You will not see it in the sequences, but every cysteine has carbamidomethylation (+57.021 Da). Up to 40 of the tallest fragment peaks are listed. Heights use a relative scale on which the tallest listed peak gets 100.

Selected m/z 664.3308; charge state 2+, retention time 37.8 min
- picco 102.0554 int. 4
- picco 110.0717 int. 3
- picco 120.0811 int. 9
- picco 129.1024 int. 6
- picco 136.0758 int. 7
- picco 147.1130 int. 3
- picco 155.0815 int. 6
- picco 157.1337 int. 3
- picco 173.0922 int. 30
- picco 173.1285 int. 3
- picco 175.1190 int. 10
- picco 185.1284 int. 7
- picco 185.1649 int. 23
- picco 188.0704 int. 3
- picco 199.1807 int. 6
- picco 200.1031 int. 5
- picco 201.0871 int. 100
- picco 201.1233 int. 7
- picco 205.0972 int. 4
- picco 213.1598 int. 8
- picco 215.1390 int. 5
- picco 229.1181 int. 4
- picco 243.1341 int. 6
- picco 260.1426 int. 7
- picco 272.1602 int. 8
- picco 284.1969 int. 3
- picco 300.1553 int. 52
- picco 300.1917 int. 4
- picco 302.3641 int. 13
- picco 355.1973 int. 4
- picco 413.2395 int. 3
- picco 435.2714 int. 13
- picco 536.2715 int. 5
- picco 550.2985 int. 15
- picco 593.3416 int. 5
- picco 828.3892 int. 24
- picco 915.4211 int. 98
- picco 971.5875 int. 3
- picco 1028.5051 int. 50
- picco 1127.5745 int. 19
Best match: AEVISYDDFIR, probability 99%
Mods: none
Calculated mass: 1326.6456 Da
Share of listed intensity explained: 83%
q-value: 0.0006
Precursor neutral mass: 1326.647 Da
Identified fragments:
- picco 102.0554 int. 4 (E immonium)
- picco 110.0717 int. 3 (unassigned)
- picco 120.0811 int. 9 (F immonium)
- picco 129.1024 int. 6 (unassigned)
- picco 136.0758 int. 7 (Y immonium)
- picco 147.1130 int. 3 (unassigned)
- picco 155.0815 int. 6 (unassigned)
- picco 157.1337 int. 3 (unassigned)
- picco 173.0922 int. 30 (a2)
- picco 173.1285 int. 3 (IS-CO internal)
- picco 175.1190 int. 10 (y1)
- picco 185.1284 int. 7 (unassigned)
- picco 185.1649 int. 23 (VI-CO internal)
- picco 188.0704 int. 3 (unassigned)
- picco 199.1807 int. 6 (unassigned)
- picco 200.1031 int. 5 (unassigned)
- picco 201.0871 int. 100 (b2)
- picco 201.1233 int. 7 (IS internal)
- picco 205.0972 int. 4 (unassigned)
- picco 213.1598 int. 8 (VI internal)
- picco 215.1390 int. 5 (unassigned)
- picco 229.1181 int. 4 (EV internal)
- picco 243.1341 int. 6 (unassigned)
- picco 260.1426 int. 7 (unassigned)
- picco 272.1602 int. 8 (a3)
- picco 284.1969 int. 3 (unassigned)
- picco 300.1553 int. 52 (b3)
- picco 300.1917 int. 4 (VIS internal)
- picco 302.3641 int. 13 (unassigned)
- picco 355.1973 int. 4 (unassigned)
- picco 413.2395 int. 3 (b4)
- picco 435.2714 int. 13 (y3)
- picco 536.2715 int. 5 (unassigned)
- picco 550.2985 int. 15 (y4)
- picco 593.3416 int. 5 (unassigned)
- picco 828.3892 int. 24 (y6)
- picco 915.4211 int. 98 (y7)
- picco 971.5875 int. 3 (unassigned)
- picco 1028.5051 int. 50 (y8)
- picco 1127.5745 int. 19 (y9)

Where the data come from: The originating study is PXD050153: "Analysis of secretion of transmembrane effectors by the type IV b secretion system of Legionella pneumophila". The material is from Legionella pneumophila. Digested with trypsin. MS2 spectra: HCD, acquired on Q Exactive.